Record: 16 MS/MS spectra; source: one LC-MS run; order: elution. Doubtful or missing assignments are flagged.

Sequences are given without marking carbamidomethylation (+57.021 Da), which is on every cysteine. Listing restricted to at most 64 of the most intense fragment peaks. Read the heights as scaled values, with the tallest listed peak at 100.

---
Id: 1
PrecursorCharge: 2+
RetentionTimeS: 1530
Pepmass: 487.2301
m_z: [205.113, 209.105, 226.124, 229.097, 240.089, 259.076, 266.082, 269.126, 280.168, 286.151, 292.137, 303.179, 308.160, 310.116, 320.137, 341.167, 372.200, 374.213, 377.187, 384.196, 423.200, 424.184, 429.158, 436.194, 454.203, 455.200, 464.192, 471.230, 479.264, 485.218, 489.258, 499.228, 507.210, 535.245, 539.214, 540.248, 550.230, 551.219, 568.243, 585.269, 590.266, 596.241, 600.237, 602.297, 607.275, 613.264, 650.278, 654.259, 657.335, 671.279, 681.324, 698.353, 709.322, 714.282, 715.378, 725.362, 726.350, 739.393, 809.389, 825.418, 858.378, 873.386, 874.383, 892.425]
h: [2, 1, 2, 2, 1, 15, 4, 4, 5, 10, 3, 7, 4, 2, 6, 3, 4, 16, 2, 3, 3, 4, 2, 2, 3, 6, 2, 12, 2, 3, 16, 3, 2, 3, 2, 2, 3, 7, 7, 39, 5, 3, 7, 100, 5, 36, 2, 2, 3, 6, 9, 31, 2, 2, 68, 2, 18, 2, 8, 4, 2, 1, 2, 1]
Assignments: 303.179 = y2 | 374.213 = y3 | 602.297 = y5 | 715.378 = y6 | 259.076 = b2 | 600.237 = b5 | 671.279 = b6 | 286.151 = y2-NH3 | 471.230 = y4-NH3 | 585.269 = y5-NH3 | 698.353 = y6-NH3 | 423.200 = y7-NH3^2+ | 308.160 = b3-CH4SO | 654.259 = b6-NH3
Top hit: [Gln->pyro-Glu]-QM[Oxidation]LNNAQR - 0.98

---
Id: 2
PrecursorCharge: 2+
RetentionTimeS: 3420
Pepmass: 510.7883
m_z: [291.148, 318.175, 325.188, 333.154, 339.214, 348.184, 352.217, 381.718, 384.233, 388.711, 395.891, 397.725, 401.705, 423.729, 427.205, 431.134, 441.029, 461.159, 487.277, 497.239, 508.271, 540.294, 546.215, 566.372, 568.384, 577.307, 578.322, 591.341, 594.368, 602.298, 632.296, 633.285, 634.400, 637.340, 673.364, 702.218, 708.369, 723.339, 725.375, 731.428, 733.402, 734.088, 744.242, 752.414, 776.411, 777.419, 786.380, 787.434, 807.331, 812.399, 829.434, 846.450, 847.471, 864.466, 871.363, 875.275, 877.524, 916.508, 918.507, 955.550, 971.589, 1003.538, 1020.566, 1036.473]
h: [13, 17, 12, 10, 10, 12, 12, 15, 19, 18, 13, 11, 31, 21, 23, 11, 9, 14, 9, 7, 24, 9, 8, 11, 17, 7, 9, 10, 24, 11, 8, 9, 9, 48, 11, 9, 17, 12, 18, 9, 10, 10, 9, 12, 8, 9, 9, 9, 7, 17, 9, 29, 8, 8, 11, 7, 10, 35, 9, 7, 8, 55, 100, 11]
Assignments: 427.205 = y3 | 540.294 = y4 | 637.340 = y5 | 384.233 = b3 | 594.368 = b5 | 731.428 = b6 | 846.450 = b7 | 423.729 = b7^2+ | 776.411 = y6-NH3 | 388.711 = y6-NH3^2+ | 829.434 = b7-NH3 | 566.372 = a5 | 1020.566 = parent
Top hit: NIRPLHDR - 0.98

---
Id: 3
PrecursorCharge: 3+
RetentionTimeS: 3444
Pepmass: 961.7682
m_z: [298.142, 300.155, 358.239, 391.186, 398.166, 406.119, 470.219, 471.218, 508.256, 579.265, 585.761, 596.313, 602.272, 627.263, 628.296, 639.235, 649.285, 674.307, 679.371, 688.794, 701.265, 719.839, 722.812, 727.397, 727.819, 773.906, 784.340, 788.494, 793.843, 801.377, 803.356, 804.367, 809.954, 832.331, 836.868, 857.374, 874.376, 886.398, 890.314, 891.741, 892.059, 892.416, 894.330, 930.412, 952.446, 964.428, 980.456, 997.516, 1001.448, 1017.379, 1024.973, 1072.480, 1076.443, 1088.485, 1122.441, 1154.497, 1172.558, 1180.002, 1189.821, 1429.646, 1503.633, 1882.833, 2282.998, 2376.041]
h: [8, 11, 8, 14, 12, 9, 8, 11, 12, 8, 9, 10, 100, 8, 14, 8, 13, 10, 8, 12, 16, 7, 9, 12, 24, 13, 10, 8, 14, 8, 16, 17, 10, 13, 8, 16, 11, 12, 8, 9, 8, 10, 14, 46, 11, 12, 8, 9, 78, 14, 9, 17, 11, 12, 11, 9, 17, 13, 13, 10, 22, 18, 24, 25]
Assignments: 391.186 = y3 | 602.272 = y5 | 801.377 = y7 | 930.412 = y8 | 1001.448 = y9 | 1072.480 = y10 | 1429.646 = y13 | 1088.485 = y20^2+ | 2376.041 = y22 | 727.819 = b14^2+ | 1882.833 = b18 | 784.340 = y7-NH3 | 1180.002 = y22-NH3^2+ | 300.155 = int. EVA | 398.166 = int. APND | 627.263 = int. PAEAEE
Top hit: [Gln->pyro-Glu]-QVPAEAEEM[Oxidation]GGEKVEEVAAEQAPNDEK - 0.90

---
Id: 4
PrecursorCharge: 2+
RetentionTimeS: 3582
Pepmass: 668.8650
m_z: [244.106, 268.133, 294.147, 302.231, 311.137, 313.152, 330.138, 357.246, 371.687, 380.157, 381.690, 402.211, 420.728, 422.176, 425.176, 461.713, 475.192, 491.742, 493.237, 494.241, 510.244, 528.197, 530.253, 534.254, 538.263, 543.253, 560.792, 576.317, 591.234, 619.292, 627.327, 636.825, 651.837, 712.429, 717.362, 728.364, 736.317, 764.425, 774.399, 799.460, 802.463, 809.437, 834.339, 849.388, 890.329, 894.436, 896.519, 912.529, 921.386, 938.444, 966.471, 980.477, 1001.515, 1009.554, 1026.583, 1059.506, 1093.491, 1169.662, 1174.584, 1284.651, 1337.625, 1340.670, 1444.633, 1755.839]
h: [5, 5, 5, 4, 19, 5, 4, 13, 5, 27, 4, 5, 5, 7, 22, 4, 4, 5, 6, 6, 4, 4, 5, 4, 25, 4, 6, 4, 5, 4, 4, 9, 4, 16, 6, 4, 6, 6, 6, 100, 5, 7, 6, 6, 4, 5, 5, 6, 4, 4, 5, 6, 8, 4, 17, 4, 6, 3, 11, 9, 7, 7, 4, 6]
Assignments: 357.246 = y3 | 712.429 = y6 | 799.460 = y7 | 912.529 = y8 | 1026.583 = y9 | 311.137 = b3 | 425.176 = b4 | 538.263 = b5 | 980.477 = b9 | 1009.554 = y9-NH3 | 736.317 = b7-NH3 | 849.388 = b8-H2O | 1059.506 = b10-H2O | 330.138 = int. SQN
Top hit: [Gln->pyro-Glu]-QAQNISQNLPIK - 0.90

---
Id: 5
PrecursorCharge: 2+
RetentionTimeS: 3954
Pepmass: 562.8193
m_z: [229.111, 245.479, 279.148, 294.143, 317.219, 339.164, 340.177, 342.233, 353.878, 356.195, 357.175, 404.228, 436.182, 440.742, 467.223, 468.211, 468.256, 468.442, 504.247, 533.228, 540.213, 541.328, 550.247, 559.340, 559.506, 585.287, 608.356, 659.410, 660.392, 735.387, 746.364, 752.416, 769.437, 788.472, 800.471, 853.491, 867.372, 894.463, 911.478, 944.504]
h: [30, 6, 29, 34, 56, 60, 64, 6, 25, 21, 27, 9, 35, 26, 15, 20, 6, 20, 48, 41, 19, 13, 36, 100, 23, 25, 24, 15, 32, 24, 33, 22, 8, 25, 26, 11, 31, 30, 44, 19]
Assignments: 317.219 = y3 | 559.340 = y5 | 339.164 = b3 | 467.223 = b4 | 541.328 = y5-H2O | 769.437 = y7-NH3 | 356.195 = int. LNQ | 357.175 = int. QVE
Top hit: [Gln->pyro-Glu]-QLNQVEILGK - 0.90

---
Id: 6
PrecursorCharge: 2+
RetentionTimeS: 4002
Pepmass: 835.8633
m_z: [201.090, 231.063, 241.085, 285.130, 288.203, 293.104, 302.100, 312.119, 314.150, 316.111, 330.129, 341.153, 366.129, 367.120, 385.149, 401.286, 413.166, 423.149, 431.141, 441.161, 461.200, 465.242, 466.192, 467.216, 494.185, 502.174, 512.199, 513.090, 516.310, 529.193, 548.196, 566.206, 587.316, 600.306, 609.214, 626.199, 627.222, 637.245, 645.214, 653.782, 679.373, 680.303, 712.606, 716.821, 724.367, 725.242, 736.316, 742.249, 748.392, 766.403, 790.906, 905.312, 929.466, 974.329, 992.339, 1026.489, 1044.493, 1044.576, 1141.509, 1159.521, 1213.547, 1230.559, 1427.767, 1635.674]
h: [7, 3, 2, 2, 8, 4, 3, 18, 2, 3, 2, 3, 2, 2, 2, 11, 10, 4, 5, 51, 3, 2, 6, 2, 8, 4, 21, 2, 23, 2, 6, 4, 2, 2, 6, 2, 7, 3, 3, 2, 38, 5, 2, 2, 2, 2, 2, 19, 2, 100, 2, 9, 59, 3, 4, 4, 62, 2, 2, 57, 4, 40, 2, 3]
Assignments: 288.203 = y2 | 401.286 = y3 | 516.310 = y4 | 679.373 = y5 | 766.403 = y6 | 929.466 = y7 | 465.242 = y7^2+ | 1044.493 = y8 | 1159.521 = y9 | 1230.559 = y10 | 680.303 = y11^2+ | 241.085 = b2 | 312.119 = b3 | 441.161 = b4 | 512.199 = b5 | 627.222 = b6 | 742.249 = b7 | 905.312 = b8 | 992.339 = b9 | 748.392 = y6-H2O | 1026.489 = y8-H2O | 1141.509 = y9-H2O | 1213.547 = y10-NH3 | 423.149 = b4-H2O | 494.185 = b5-H2O | 609.214 = b6-H2O | 974.329 = b9-H2O | 413.166 = a4 | 316.111 = int. EAD | 330.129 = int. EAE | 366.129 = int. DYS | 431.141 = int. EADD | 529.193 = int. DYSY
Top hit: [Gln->pyro-Glu]-QEAEADDYSYDLLR - 0.99

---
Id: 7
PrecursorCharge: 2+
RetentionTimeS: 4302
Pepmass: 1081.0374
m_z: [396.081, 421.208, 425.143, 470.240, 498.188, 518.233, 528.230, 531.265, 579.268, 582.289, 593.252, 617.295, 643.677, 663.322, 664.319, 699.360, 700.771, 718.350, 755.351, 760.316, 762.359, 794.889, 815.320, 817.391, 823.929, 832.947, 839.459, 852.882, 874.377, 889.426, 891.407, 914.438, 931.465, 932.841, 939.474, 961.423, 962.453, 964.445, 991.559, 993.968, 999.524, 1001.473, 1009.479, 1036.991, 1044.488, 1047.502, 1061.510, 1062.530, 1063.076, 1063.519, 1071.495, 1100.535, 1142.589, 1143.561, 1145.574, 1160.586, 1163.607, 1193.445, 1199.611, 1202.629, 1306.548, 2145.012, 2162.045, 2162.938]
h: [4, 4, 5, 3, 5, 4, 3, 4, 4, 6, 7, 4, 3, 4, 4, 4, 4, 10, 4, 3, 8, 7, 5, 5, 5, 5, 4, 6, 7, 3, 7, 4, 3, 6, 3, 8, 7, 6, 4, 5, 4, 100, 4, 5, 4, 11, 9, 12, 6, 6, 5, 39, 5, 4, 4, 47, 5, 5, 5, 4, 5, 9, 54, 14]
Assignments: 817.391 = y7 | 1001.473 = y9 | 1100.535 = y10 | 1199.611 = y11 | 891.407 = b8 | 962.453 = b9 | 1061.510 = b10 | 1160.586 = b11 | 582.289 = b6-H2O | 874.377 = b8-NH3 | 1044.488 = b10-NH3 | 1142.589 = b11-H2O | 1143.561 = b11-NH3
Top hit: DGIISNYQAVVPSTWNSGPR - 0.90

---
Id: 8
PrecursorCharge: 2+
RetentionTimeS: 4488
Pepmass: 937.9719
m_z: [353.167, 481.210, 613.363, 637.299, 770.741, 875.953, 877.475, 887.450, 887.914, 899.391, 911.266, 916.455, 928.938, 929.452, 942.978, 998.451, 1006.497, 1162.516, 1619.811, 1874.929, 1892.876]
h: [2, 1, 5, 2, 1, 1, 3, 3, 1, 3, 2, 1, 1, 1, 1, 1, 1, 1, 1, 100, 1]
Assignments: 613.363 = y5 | 877.475 = y7 | 887.450 = y15^2+ | 481.210 = b4 | 637.299 = b6 | 899.391 = b8 | 998.451 = b9 | 1619.811 = y14-NH3 | 929.452 = parent-NH3^2+ | 1874.929 = parent
Top hit: THNQGVFDVYTPDILR - 0.90

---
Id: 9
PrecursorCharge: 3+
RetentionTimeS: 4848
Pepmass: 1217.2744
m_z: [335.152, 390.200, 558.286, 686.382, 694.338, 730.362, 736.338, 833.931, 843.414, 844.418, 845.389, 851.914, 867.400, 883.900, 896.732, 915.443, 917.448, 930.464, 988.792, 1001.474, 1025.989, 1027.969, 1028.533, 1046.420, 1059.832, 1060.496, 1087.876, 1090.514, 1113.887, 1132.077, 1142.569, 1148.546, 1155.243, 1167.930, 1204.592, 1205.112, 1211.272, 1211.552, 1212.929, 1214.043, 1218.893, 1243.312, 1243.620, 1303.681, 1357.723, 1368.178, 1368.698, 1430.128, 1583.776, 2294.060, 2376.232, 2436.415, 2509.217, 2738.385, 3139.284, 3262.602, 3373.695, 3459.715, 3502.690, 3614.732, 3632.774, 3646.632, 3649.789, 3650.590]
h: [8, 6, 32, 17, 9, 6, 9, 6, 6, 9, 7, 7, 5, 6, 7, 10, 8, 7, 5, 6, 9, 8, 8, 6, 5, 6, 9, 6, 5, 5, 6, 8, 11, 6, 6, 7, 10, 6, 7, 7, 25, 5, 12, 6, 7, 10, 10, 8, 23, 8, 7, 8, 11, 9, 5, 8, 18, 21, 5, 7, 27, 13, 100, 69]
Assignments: 390.200 = y4 | 558.286 = y6 | 686.382 = y7 | 915.443 = y9 | 1028.533 = y10 | 1142.569 = y11 | 1243.620 = y12 | 1132.077 = y22^2+ | 2376.232 = y23 | 694.338 = b13^2+ | 851.914 = b16^2+ | 1025.989 = b19^2+ | 1368.178 = b26^2+ | 3373.695 = b32 | 736.338 = b14-NH3^2+ | 1583.776 = b15-H2O | 843.414 = b16-NH3^2+ | 1060.496 = b20-H2O^2+ | 1211.272 = parent-H2O^3+ | 3649.789 = parent
Top hit: [Gln->pyro-Glu]-QQPGHEGVTQQTLTLTFNSSGVLTNIDNKPALSGN - 0.90

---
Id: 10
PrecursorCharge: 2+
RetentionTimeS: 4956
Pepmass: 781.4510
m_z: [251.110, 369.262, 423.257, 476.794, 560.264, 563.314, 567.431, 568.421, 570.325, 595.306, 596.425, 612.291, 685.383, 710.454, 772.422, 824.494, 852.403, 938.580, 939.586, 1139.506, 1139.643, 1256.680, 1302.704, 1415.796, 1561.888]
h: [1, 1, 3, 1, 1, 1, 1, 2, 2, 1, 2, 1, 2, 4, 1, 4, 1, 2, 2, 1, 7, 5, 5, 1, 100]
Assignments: 423.257 = y3 | 369.262 = b3 | 710.454 = b6 | 824.494 = b7 | 1139.643 = b10 | 570.325 = b10^2+ | 1302.704 = b11 | 1415.796 = b12 | 1561.888 = parent
Top hit: RVLLLDNLSDYIK - 0.90

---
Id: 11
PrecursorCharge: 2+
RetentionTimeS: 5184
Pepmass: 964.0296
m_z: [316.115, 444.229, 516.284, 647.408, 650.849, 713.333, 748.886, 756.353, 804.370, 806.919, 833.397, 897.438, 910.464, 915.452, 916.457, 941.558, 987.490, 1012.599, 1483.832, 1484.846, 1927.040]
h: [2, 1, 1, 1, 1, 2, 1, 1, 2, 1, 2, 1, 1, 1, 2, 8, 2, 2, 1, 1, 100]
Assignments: 941.558 = y9 | 1012.599 = y10 | 1483.832 = y15 | 915.452 = b8 | 897.438 = b8-H2O | 1927.040 = parent | 1484.846 = y15 isotope
Top hit: WKEGEATLAPSLDLVGKI - 0.60; alternatively another sequence or form - 0.40

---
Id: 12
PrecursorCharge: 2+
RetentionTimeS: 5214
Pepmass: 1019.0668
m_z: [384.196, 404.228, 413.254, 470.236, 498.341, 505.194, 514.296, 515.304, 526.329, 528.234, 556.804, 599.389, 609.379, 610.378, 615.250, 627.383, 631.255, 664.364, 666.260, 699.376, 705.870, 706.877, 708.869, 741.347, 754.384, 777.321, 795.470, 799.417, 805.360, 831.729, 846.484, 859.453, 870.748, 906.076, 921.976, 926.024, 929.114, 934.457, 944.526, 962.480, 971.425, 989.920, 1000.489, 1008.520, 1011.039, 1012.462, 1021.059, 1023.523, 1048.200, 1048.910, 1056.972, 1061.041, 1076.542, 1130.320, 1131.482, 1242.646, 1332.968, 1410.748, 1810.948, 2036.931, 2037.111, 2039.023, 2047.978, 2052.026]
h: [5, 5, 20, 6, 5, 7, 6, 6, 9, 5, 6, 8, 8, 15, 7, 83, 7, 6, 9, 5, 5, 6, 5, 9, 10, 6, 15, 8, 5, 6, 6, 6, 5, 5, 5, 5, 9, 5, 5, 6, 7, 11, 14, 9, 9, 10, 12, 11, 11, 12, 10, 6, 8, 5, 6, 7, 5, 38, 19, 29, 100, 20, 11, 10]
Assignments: 846.484 = y7 | 1242.646 = y11 | 1410.748 = y13 | 705.870 = y13^2+ | 1810.948 = y16 | 413.254 = b3 | 526.329 = b4 | 627.383 = b5 | 795.470 = b7 | 609.379 = b5-H2O | 498.341 = a4 | 599.389 = a5 | 2037.111 = parent | 514.296 = int. IWLT
Top hit: LIWLTPAPANNTWTIAVR - 0.90

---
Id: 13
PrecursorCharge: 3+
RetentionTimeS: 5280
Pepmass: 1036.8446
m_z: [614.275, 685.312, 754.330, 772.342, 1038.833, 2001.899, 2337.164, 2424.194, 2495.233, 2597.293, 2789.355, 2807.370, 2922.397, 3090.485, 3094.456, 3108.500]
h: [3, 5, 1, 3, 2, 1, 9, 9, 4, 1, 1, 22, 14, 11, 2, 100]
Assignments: 2337.164 = y21 | 2424.194 = y22 | 2495.233 = y23 | 2807.370 = y26 | 2922.397 = y27 | 614.275 = b6 | 685.312 = b7 | 772.342 = b8 | 2789.355 = y26-H2O | 754.330 = b8-H2O | 3108.500 = parent
Top hit: SVDPNTASPYASYLQYGHIAGIDEILEGK - 0.60; alternatively another sequence or form - 0.40

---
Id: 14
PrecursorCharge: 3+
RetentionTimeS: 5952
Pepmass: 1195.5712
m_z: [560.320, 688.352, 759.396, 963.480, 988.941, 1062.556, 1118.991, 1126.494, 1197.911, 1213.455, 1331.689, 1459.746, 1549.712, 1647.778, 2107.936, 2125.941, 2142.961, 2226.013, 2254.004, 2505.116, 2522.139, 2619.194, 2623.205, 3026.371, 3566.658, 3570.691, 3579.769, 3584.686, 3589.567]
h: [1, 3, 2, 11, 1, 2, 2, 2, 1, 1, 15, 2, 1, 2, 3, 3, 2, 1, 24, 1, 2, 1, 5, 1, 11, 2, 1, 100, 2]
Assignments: 688.352 = y6 | 759.396 = y7 | 963.480 = y9 | 1062.556 = y10 | 1331.689 = y13 | 1459.746 = y14 | 1647.778 = b14 | 2125.941 = b18 | 2254.004 = b19 | 3026.371 = b27 | 2107.936 = b18-H2O | 1118.991 = b19-NH3^2+ | 2505.116 = b22-H2O | 2226.013 = a19 | 3584.686 = parent
Top hit: KPVNSWTCEDFLAVDESFQPTAVGFAEALNNK - 0.90

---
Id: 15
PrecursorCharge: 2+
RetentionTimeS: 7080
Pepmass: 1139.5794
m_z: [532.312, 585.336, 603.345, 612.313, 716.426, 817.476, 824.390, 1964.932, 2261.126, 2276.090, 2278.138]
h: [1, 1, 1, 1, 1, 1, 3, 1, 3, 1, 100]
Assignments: 612.313 = y5 | 824.390 = y7 | 1964.932 = y18 | 532.312 = b5 | 603.345 = b6 | 716.426 = b7 | 817.476 = b8 | 585.336 = b6-H2O | 2278.138 = parent
Top hit: TVLFAALTGSLENHPDGFNFK - 0.90

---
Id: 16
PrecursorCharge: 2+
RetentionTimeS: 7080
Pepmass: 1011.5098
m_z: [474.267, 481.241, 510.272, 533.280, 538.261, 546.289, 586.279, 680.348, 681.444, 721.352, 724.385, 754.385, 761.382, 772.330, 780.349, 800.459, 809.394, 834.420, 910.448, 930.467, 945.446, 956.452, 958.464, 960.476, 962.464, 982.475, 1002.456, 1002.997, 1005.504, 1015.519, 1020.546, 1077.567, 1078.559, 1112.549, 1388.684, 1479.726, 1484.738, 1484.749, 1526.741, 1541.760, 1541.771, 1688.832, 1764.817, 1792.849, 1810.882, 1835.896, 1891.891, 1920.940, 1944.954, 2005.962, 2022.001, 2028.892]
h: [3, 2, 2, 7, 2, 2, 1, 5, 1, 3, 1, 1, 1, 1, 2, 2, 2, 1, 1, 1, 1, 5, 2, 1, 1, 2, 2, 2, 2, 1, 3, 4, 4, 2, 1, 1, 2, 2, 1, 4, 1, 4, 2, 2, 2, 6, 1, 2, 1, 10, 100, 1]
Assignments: 474.267 = y4 | 800.459 = y7 | 1020.546 = y9 | 1077.567 = y10 | 1484.749 = y13 | 1541.771 = y14 | 1688.832 = y15 | 1835.896 = y16 | 481.241 = b4 | 538.261 = b5 | 945.446 = b8 | 1002.456 = b9 | 510.272 = a5 | 1002.997 = parent-NH3^2+ | 2022.001 = parent
Top hit: VSFFGPFYGGYNVIALDR - 0.90

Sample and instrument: Organism(s): Escherichia coli. Recorded for this sample: run type: fraction series; extract: tryptic digest, SCX StageTip fractionation; fraction: SCX fraction 2. Digest: trypsin. Acquired on timsTOF Pro.